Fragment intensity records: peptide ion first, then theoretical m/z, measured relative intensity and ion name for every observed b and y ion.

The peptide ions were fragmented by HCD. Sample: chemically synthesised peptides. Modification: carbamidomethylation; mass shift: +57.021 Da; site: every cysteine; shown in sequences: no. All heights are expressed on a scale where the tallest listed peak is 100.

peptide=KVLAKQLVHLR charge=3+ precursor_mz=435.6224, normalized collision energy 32
175.119	41 y1
213.135	16 y3^2+
228.171	9 b2
262.669	7 y4^2+
288.203	23 y2
319.211	4 y5^2+
341.255	4 b3
383.240	7 y6^2+
412.292	11 b4
425.262	100 y3
447.288	39 y7^2+
482.806	41 y8^2+
509.332	2 b9^2+
524.330	91 y4
539.348	54 y9^2+
588.882	34 y10^2+
637.414	100 y5
668.445	4 b6
765.473	93 y6
781.529	2 b7
893.568	20 y7
964.605	23 y8

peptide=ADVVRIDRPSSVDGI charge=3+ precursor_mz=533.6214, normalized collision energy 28
132.102	11 y1
187.071	4 b2
189.123	13 y2
286.140	3 b3
304.150	3 y3
463.264	2 b8^2+
555.307	2 b10^2+
598.823	10 b11^2+
648.357	28 b12^2+
657.362	4 y12^2+
705.870	61 b13^2+
706.896	12 y13^2+
734.381	100 b14^2+
764.410	3 y14^2+
769.420	1 b7

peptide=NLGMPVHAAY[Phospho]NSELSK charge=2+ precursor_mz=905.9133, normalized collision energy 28
147.113	12 y1
228.134	38 b2
234.145	32 y2
285.156	70 b3
347.229	26 y3
416.196	13 b4
476.271	4 y4
563.304	3 y5
600.258	30 y10^2+
612.317	3 b6
668.281	3 b12^2+
698.319	100 y12^2+
732.802	3 b13^2+
749.376	12 b7
763.839	16 y13^2+
792.350	38 y14^2+
820.413	12 b8
848.892	17 y15^2+
891.451	4 b9
920.376	10 y7
991.413	19 y8
1062.450	39 y9
1134.480	4 b10
1199.509	38 y10
1298.578	4 y11
1395.630	65 y12
1464.598	12 b13
1577.682	13 b14
1583.692	9 y14

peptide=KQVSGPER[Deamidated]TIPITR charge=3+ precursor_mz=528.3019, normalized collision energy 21
243.655	14 y4^2+
300.197	2 y5^2+
356.229	4 b3
363.693	1 b7^2+
429.264	2 y7^2+
442.235	6 b8^2+
443.261	2 b4
486.303	100 y4
492.759	14 b9^2+
500.283	3 b5
549.301	10 b10^2+
599.388	6 y5
614.338	1 y11^2+
700.435	11 y6
726.378	5 b7
883.463	1 b8
984.511	4 b9
1097.595	2 b10

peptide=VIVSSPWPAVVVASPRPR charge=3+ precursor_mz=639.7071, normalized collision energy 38
175.119	6 y1
213.160	62 b2
272.172	6 y2
312.228	7 b3
342.201	1 y6^2+
399.260	1 b4
441.269	1 y8^2+
490.804	5 y9^2+
525.326	6 y4
526.322	5 y10^2+
574.849	100 y11^2+
612.358	8 y5
667.888	14 y12^2+
683.395	11 y6
716.415	38 y13^2+
759.931	15 y14^2+
782.463	15 y7
803.447	37 y15^2+
852.981	45 y16^2+
881.532	16 y8
909.523	2 y17^2+
980.600	8 y9
1051.637	7 y10
1148.690	44 y11
1334.769	2 y12

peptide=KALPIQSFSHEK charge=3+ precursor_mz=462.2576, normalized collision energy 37
147.113	8 y1
200.139	8 b2
205.642	3 b4^2+
207.111	16 y3^2+
250.627	2 y4^2+
276.155	17 y2
313.223	98 b3
324.161	3 y5^2+
367.677	3 y6^2+
410.276	100 b4
413.214	42 y3
500.246	54 y4
523.360	59 b5
536.775	6 y9^2+
647.315	24 y5
651.419	4 b6
734.347	65 y6
738.451	2 b7
862.405	15 y7
975.489	5 y8
1072.542	3 y9

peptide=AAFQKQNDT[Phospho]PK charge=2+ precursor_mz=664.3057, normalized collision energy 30
143.081	10 b2
147.113	14 y1
244.166	100 y2
290.150	19 b3
418.208	14 b4
425.180	19 y3
519.734	14 y8^2+
540.207	8 y4
593.269	64 y9^2+
628.787	22 y10^2+
654.249	17 y5
674.362	10 b6
782.308	14 y6
903.432	21 b8
910.403	54 y7
1038.462	7 y8
1185.530	7 y9

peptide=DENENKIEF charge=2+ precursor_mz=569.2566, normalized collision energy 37
166.086	100 y1
245.077	48 b2
295.129	4 y2
359.120	16 b3
488.162	16 b4
536.308	8 y4
602.205	10 b5
650.351	7 y5
730.300	6 b6
779.393	3 y6
843.384	24 b7
893.436	4 y7
972.427	9 b8

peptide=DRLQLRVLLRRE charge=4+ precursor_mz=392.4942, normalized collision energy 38
136.571	2 b2^2+
148.060	11 y1
230.635	2 y3^2+
257.143	2 b4^2+
261.493	2 b6^3+
272.135	96 b2
287.177	7 y4^2+
304.162	24 y2
314.538	4 y7^3+
343.719	39 y5^2+
352.233	33 y8^3+
385.219	56 b3
391.735	80 b6^2+
393.253	100 y6^2+
394.919	34 y9^3+
432.614	78 y10^3+
441.269	19 b7^2+
471.304	2 y7^2+
473.972	7 b11^3+
497.811	20 b8^2+
513.278	38 b4
527.846	2 y8^2+
554.353	9 b9^2+
573.347	2 y4
591.875	2 y9^2+
626.362	12 b5
632.404	2 b10^2+
648.417	1 y10^2+

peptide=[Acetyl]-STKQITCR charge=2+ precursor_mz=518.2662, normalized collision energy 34
175.119	30 y1
335.150	9 y2
359.193	4 b3
403.221	15 y6^2+
436.197	43 y3
453.745	46 y7^2+
487.251	12 b4
549.281	65 y4
600.335	3 b5
677.340	100 y5
805.435	17 y6
906.483	3 y7

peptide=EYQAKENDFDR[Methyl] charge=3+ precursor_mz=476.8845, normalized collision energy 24
189.135	8 y1
226.119	3 y3^2+
283.632	2 y4^2+
293.113	3 b2
304.162	17 y2
340.654	2 y5^2+
451.230	26 y3
469.222	38 y7^2+
504.741	100 y8^2+
566.257	13 y4
568.770	42 y9^2+
650.302	7 y10^2+
680.300	7 y5
809.342	13 y6
937.437	2 y7

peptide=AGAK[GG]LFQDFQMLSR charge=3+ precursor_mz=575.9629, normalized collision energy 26
129.066	10 b2
175.119	6 y1
200.103	4 b3
253.641	2 y4^2+
262.151	24 y2
317.671	7 y5^2+
351.700	11 b6^2+
375.235	41 y3
391.205	10 y6^2+
415.730	10 b7^2+
442.241	21 b4
448.718	4 y7^2+
473.243	18 b8^2+
506.276	94 y4
512.748	12 y8^2+
546.777	7 b9^2+
555.325	44 b5
586.282	11 y9^2+
610.807	6 b10^2+
634.334	100 y5
642.824	4 y10^2+
702.393	46 b6
763.893	12 y11^2+
781.403	35 y6
799.411	11 y12^2+
827.922	11 y13^2+
830.452	16 b7
896.429	66 y7
945.479	36 b8
1024.488	12 y8
1092.547	11 b9
1171.556	3 y9
1220.606	4 b10
1284.641	2 y10

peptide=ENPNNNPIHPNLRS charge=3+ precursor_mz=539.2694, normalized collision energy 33
106.050	7 y1
244.093	15 b2
262.151	2 y2
293.669	17 y5^2+
362.198	24 y6^2+
375.235	3 y3
467.267	35 y8^2+
489.278	4 y4
524.288	11 y9^2+
581.310	19 y10^2+
586.331	100 y5
638.331	28 y11^2+
686.858	55 y12^2+
723.390	42 y6
836.474	4 y7
893.411	2 b8
933.526	27 y8
1047.569	4 y9
1161.612	4 y10

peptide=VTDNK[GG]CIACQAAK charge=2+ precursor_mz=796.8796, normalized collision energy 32
147.113	17 y1
201.123	12 b2
218.150	14 y2
289.187	20 y3
577.276	40 y5
639.308	21 y10^2+
648.313	63 y6
672.331	19 b5
747.345	17 y12^2+
761.397	46 y7
921.428	100 y8
1163.566	17 y9